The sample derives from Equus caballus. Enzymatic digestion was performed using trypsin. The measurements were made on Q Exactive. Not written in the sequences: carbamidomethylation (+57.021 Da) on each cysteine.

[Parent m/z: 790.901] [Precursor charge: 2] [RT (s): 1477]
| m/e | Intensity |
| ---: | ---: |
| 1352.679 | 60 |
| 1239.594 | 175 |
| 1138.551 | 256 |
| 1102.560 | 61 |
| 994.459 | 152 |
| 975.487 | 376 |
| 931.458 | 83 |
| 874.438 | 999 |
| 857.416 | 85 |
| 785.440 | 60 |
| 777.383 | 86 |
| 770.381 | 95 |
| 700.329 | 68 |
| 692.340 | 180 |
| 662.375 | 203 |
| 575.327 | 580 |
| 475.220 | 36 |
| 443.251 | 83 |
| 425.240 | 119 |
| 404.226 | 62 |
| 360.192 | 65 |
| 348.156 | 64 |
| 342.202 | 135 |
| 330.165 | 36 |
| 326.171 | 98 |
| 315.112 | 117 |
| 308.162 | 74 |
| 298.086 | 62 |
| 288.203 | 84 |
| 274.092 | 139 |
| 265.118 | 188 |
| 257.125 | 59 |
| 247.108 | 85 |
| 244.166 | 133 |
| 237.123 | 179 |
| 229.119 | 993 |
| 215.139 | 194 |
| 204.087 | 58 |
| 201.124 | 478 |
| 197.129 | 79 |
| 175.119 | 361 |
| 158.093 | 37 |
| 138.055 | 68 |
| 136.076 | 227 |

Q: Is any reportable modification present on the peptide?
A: None.

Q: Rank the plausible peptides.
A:
1. VEITYTPSDGSQKR	very high

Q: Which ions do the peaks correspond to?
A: 175.119 is y1, 575.327 is y5, 777.383 is y7, 874.438 is y8, 975.487 is y9, 1138.551 is y10, 1239.594 is y11, 1352.679 is y12, 229.119 is b2, 342.202 is b3, 443.251 is b4, 158.093 is y1-NH3, 857.416 is y8-NH3, 425.240 is b4-H2O, 201.124 is a2, 197.129 is internal IT-H2O, 215.139 is internal IT, 237.123 is internal TY-CO, 247.108 is internal TY-H2O, 265.118 is internal TY, 136.076 is immonium Y